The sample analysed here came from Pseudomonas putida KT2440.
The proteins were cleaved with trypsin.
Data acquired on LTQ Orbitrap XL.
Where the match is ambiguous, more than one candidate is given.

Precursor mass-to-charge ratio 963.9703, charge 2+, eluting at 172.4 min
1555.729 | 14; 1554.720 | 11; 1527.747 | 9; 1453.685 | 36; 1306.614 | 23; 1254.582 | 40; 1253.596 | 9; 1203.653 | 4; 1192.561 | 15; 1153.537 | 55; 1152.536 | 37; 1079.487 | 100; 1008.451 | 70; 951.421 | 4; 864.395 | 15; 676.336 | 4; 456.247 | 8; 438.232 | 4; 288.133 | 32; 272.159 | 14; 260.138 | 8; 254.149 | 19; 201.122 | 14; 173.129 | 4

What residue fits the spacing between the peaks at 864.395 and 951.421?
Spacing 87.026 -> serine (S), residue mass 87.032.

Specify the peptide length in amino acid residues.
19 residues long.

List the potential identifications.
SLSSVFNIAGSGMSAQNTR 99%

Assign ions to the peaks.
m/z 173.129: a2
m/z 201.122: b2
m/z 456.247: b5-18
m/z 676.336: y6
m/z 864.395: y8
m/z 951.421: y9
m/z 1008.451: y10
m/z 1079.487: y11
m/z 1192.561: y12
m/z 1306.614: y13
m/z 1453.685: y14

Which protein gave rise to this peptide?
Flagellar basal-body rod protein FlgC (flgC, Q88ER3), residues 2 to 20.

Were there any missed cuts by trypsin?
There are none.

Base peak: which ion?
m/z 1079.487, ion y11, the last 11 residues (AGSGMSAQNTR), charge 1+.